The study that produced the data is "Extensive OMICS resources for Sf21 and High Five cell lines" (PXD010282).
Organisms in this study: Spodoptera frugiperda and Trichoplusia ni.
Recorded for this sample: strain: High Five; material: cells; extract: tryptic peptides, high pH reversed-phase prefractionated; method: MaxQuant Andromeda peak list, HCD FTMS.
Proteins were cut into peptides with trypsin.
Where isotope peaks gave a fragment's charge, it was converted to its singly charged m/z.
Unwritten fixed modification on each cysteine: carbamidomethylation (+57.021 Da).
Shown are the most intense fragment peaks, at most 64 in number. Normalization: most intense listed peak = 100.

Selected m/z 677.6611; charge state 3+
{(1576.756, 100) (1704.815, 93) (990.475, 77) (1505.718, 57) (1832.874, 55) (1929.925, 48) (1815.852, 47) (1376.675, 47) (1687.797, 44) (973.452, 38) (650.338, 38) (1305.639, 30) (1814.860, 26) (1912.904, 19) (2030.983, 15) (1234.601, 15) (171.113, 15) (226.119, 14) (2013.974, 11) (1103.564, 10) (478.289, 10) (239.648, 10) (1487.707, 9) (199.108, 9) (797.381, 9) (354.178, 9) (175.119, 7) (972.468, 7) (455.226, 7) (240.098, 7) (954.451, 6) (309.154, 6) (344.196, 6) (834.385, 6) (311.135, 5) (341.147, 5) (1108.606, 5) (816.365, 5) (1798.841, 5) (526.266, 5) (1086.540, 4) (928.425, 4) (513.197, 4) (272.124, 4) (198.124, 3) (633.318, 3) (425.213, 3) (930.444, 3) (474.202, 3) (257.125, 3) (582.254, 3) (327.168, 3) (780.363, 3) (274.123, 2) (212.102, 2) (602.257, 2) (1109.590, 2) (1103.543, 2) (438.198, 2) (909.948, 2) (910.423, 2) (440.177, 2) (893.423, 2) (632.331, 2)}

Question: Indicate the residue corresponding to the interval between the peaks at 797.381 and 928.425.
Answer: A gap of 131.044 fits methionine (M), residue mass 131.040.

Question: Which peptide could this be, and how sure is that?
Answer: TPQQAEAAMLPGADGDFRR
Confidence in the match: high, 99%
Next best: none

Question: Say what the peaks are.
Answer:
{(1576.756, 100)[y15] (1704.815, 93)[y16] (990.475, 77)[y9] (1505.718, 57)[y14] (1832.874, 55)[y17] (1929.925, 48)[y18] (1815.852, 47)[y17-NH3] (1376.675, 47)[y13] (1687.797, 44)[y16-NH3] (973.452, 38)[y9-NH3] (650.338, 38)[y5] (1305.639, 30)[y12] (1814.860, 26)[y17-H2O] (1912.904, 19)[y18-NH3] (2030.983, 15)[prec] (1234.601, 15)[y11] (171.113, 15)[a2] (226.119, 14)[internal PQ] (2013.974, 11)[?] (1103.564, 10)[y10] (478.289, 10)[y3] (239.648, 10)[y3^2] (1487.707, 9)[y14-H2O] (199.108, 9)[b2] (797.381, 9)[b8] (354.178, 9)[internal PQQ] (175.119, 7)[y1] (972.468, 7)[y9-H2O] (455.226, 7)[b4] (240.098, 7)[?] (954.451, 6)[?] (309.154, 6)[b3-H2O] (344.196, 6)[?] (834.385, 6)[?] (311.135, 5)[?] (341.147, 5)[internal PGAD] (1108.606, 5)[?] (816.365, 5)[?] (1798.841, 5)[?] (526.266, 5)[b5] (1086.540, 4)[y10-NH3] (928.425, 4)[b9] (513.197, 4)[internal PGADGD] (272.124, 4)[internal AEA] (198.124, 3)[internal PQ-CO] (633.318, 3)[y5-NH3] (425.213, 3)[internal PQQA] (930.444, 3)[?] (474.202, 3)[?] (257.125, 3)[internal QQ] (582.254, 3)[?] (327.168, 3)[b3] (780.363, 3)[?] (274.123, 2)[internal AAM] (212.102, 2)[?] (602.257, 2)[?] (1109.590, 2)[?] (1103.543, 2)[?] (438.198, 2)[b4-NH3] (909.948, 2)[?] (910.423, 2)[?] (440.177, 2)[?] (893.423, 2)[y8] (632.331, 2)[y5-H2O]}

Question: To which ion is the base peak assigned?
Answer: It is y15 at m/z 1576.756: the last 15 residues (AEAAMLPGADGDFRR), charge 1+.